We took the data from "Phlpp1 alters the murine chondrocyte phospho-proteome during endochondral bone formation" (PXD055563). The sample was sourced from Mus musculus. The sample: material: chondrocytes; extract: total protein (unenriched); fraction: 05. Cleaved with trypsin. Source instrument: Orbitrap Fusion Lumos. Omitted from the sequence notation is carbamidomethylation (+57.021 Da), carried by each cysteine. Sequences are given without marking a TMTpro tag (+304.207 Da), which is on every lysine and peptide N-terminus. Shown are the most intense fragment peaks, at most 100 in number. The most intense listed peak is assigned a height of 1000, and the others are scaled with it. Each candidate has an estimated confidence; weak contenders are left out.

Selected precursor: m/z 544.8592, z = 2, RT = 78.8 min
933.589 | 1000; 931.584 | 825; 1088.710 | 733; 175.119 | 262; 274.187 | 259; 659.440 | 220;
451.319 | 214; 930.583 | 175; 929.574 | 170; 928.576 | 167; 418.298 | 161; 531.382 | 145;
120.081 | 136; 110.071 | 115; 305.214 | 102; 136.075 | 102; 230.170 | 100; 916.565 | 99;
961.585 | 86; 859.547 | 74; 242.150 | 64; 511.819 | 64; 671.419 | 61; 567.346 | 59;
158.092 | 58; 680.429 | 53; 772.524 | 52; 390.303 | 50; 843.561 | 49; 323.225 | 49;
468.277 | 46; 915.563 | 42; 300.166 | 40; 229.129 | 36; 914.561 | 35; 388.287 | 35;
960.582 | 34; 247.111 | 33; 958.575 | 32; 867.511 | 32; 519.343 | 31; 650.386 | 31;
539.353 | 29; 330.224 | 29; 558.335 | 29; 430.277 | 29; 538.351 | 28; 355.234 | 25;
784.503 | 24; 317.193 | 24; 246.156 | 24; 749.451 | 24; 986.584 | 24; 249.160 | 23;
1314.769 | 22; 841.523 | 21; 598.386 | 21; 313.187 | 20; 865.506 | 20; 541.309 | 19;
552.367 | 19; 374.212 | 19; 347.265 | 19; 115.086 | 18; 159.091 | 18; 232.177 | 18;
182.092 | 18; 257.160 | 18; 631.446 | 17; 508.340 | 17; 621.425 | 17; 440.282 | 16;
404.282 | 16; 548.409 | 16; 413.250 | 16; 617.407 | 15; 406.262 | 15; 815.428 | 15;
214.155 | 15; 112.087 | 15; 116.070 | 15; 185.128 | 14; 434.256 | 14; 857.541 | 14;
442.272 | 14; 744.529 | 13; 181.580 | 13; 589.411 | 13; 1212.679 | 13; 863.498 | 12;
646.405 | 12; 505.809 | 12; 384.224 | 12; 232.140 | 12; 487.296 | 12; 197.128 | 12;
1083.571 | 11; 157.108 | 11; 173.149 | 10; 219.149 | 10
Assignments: 175.119 (y1), 246.156 (y2), 317.193 (y3), 430.277 (y4), 558.335 (y5), 671.419 (y6), 418.298 (b1), 531.382 (b2), 659.440 (b3), 772.524 (b4), 843.561 (b5), 157.108 (y1-18), 158.092 (y1-17), 229.129 (y2-17), 300.166 (y3-17), 413.250 (y4-17), 541.309 (y5-17), 390.303 (a1), 631.446 (a3), 744.529 (a4), 1088.710 (p), 112.087 (Imm-R-17), 305.214 (intact tag)
Call: LIQIAAR 0.95
Chemical formula: C43[13C]7H90N12[15N]2O12 | Theoretical neutral mass: 1087.7038 Da | Mass error: +0.0 ppm | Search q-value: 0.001 | Residues the ladder does not order: none